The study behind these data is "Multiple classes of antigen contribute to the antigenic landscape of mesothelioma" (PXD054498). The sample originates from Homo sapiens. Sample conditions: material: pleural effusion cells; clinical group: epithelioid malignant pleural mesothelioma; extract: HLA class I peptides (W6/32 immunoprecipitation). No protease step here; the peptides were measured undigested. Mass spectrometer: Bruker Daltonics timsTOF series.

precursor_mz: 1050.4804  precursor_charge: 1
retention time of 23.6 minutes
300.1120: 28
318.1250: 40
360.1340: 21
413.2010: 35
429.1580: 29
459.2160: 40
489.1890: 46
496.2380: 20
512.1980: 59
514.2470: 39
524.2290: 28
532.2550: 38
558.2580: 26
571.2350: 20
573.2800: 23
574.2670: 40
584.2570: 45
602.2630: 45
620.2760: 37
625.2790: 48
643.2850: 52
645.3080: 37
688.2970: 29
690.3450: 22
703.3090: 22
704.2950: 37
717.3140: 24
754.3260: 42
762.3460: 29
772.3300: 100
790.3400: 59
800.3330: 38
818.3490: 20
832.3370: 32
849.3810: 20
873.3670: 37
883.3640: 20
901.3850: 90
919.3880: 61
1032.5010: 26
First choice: SETITEEEL (moderate); or STEITEEEL (very low)
More than one peptide fits the precursor and some of the fragments.
Neutral mass: 1049.473 Da
Fragment ions for the leading candidate: 318.1250 = b3, 360.1340 = internal TEE, 413.2010 = b4-H2O, 514.2470 = b5-H2O, 532.2550 = b5, 602.2630 = y5-H2O, 620.2760 = y5, 643.2850 = b6-H2O, 762.3460 = a7, 772.3300 = b7-H2O, 790.3400 = b7, 901.3850 = b8-H2O, 919.3880 = b8, 1032.5010 = precursor-H2O